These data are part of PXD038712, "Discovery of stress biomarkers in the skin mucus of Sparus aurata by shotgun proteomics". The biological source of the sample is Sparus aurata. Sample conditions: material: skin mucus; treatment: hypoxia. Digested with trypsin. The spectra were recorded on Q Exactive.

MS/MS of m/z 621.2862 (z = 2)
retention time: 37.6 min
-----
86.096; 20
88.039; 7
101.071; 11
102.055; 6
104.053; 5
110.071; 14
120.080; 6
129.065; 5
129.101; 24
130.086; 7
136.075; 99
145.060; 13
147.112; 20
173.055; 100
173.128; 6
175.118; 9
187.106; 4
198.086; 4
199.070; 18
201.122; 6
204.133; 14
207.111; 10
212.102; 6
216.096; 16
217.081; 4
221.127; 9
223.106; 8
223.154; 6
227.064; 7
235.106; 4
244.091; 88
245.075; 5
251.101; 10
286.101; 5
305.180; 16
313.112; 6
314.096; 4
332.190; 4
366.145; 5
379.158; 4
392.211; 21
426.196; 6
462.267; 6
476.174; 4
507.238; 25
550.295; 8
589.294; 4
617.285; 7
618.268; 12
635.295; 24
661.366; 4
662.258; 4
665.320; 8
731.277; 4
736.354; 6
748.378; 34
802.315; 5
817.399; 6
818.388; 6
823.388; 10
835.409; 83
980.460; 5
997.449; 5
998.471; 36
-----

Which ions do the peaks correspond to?
y1 +K	147.112
y2 +G	204.133
y3 +T	305.180
y4 +S	392.211
y5 +D	507.238
y6 +Q	635.295
y7 +L	748.378
y8 +S	835.409
y9 +Y	998.471
b2 +DG	173.055
b3 +A	244.091
y1-H2O	129.101
y1-NH3	130.086
y2-NH3	187.106
y6-H2O	617.285
y6-NH3	618.268
y8-H2O	817.399
y8-NH3	818.388
y9-H2O	980.460
b5-H2O	476.174
a1	88.039
a2	145.060
a3	216.096
int. GA	129.065
int. SL-CO	173.128
int. SL	201.122
int. AY-CO	207.111
int. YS-CO	223.106
int. AY	235.106
int. YS	251.101
int. GAYS	379.158
Imm-L/I	86.096
Imm-Q	101.071
Imm-Y	136.075

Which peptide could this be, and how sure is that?
DGAYSLQDSTGK
Match confidence: 99%
Lower-ranked matches: none in contention

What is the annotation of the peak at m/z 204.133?
m/z 204.133 is assigned as y2, that is, the last 2 residues (GK), charge 1+.